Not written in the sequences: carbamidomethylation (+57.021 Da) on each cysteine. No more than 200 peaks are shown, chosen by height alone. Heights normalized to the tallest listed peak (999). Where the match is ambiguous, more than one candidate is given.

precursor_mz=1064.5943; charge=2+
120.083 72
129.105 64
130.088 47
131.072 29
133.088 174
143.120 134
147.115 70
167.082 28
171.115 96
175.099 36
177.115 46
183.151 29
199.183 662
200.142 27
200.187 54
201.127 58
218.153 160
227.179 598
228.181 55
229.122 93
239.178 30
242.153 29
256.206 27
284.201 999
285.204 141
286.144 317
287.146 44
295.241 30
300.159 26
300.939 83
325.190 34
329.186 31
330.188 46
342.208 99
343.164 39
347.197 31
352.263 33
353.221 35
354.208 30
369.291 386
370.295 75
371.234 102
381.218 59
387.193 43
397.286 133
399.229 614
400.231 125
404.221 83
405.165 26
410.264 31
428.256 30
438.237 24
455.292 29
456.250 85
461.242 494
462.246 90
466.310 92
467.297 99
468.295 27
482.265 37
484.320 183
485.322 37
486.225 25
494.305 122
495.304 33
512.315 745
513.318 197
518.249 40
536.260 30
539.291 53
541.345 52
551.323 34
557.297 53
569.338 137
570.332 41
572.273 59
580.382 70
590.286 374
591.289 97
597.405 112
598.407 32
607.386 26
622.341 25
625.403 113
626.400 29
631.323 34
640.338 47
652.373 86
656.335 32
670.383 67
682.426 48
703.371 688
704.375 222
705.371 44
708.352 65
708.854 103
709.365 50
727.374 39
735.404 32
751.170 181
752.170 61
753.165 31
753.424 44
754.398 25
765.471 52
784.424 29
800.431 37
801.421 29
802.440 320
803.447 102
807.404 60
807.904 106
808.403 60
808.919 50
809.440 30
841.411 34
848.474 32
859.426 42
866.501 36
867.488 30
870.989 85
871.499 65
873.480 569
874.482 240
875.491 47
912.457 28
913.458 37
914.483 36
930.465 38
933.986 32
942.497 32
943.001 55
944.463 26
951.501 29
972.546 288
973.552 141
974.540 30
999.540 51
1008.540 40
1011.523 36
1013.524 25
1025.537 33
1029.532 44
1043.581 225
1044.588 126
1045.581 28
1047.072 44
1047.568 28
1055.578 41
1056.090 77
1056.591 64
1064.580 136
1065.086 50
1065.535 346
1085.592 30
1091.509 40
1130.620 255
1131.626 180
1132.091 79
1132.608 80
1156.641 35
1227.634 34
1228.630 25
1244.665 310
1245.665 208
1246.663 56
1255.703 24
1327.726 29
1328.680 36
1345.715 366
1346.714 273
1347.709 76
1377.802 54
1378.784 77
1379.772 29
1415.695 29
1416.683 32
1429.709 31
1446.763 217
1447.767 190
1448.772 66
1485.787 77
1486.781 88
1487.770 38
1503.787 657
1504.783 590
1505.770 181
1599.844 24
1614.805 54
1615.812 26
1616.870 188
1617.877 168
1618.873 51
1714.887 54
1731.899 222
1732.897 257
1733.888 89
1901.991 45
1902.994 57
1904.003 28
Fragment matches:
147.115	y1+
218.153	y2+
347.197	y3+
404.221	y4+
461.242	y5+
590.286	y6+
703.371	y7+
802.440	y8+
873.480	y9+
972.546	y10+
1043.581	y11+
1130.620	y12+
1244.665	y13+
1345.715	y14+
1446.763	y15+
1503.787	y16+
1616.870	y17+
1731.899	y18+
1901.991	y20+
951.501	y20++
227.179	b2+
284.201	b3+
397.286	b4+
512.315	b5+
625.403	b6+
682.426	b7+
1085.592	b11+
1156.641	b12+
1255.703	b13+
129.105	y1-H2O+
130.088	y1-NH3+
200.142	y2-H2O+
201.127	y2-NH3+
329.186	y3-H2O+
387.193	y4-NH3+
572.273	y6-H2O+
784.424	y8-H2O+
557.297	y12-NH3++
1227.634	y13-NH3+
1328.680	y14-NH3+
1485.787	y16-H2O+
1599.844	y17-NH3+
800.431	y17-NH3++
1714.887	y18-NH3+
914.483	y19-NH3++
942.497	y20-H2O++
943.001	y20-NH3++
999.540	y21-NH3++
494.305	b5-H2O+
607.386	b6-H2O+
199.183	a2+
256.206	a3+
369.291	a4+
484.320	a5+
597.405	a6+
1055.578	precursor-H2O++
143.120	IG-CO internal
171.115	IG internal
229.122	ID internal
242.153	AVA internal
286.144	GID internal
300.159	LEG internal
342.208	IDL internal
399.229	IGID internal
200.187	a2+ isotope
228.181	b2+ isotope
285.204	b3+ isotope
287.146	GID internal isotope
370.295	a4+ isotope
400.231	IGID internal isotope
462.246	y5+ isotope
485.322	a5+ isotope
495.304	b5-H2O+ isotope
513.318	b5+ isotope
591.289	y6+ isotope
598.407	a6+ isotope
704.375	y7+ isotope
705.371	y7+ 2nd isotope
803.447	y8+ isotope
874.482	y9+ isotope
875.491	y9+ 2nd isotope
973.552	y10+ isotope
1044.588	y11+ isotope
1131.626	y12+ isotope
1228.630	y13-NH3+ isotope
1245.665	y13+ isotope
1246.663	y13+ 2nd isotope
1346.714	y14+ isotope
1347.709	y14+ 2nd isotope
1447.767	y15+ isotope
1448.772	y15+ 2nd isotope
1486.781	y16-H2O+ isotope
1504.783	y16+ isotope
1617.877	y17+ isotope
1618.873	y17+ 2nd isotope
1732.897	y18+ isotope
1733.888	y18+ 2nd isotope
1902.994	y20+ isotope
1904.003	y20+ 2nd isotope
Assignment: IIGIDLGTTNSAVAVLEGGEAK
How sure: 0.99
Modifications: none
Molecular formula: C92H158N24O33
Calculated monoisotopic mass: 2127.1423 Da
Intensity explained: 75%
Backbone bonds with an ion: 20 of 21
Stretches of unproven order: none

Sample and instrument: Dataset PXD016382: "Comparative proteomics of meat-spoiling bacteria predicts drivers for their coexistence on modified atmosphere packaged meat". Conditions of this sample: material: bacterial cells; medium: meat simulation medium; time: exponential growth phase. Proteolytic enzyme: trypsin. Measured on Q Exactive HF-X (HCD).